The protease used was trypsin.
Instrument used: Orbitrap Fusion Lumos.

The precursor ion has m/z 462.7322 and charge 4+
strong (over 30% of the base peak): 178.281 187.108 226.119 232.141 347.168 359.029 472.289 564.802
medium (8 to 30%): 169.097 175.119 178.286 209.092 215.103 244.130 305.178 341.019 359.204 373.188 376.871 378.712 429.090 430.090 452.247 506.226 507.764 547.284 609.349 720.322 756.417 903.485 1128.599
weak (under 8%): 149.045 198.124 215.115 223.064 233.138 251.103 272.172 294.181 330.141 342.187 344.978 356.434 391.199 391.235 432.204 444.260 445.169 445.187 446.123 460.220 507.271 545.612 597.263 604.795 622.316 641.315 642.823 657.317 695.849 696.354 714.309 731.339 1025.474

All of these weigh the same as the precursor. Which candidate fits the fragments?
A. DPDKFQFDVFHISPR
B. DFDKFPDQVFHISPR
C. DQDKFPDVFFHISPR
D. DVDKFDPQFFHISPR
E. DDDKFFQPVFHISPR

DVDKFDPQFFHISPR, option D.

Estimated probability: 99%
Matched peaks:
175.119,y1
187.108,a2
198.124,int PQ-CO
215.103,b2
226.119,int PQ
244.130,int DK
272.172,y2
305.178,y5^2+
359.204,y3
373.188,int PQF
376.871,y9^3+
378.712,y6^2+
391.199,int DKF
432.204,int FFH
452.247,y7^2+
472.289,y4
506.226,int DKFD
507.271,y8-H2O^2+
507.764,y8-NH3^2+
564.802,y9^2+
609.349,y5
622.316,y10^2+
657.317,int PQFFH
695.849,y11^2+
696.354,y11^2+ 13C
720.322,b6
756.417,y6
903.485,y7
1128.599,y9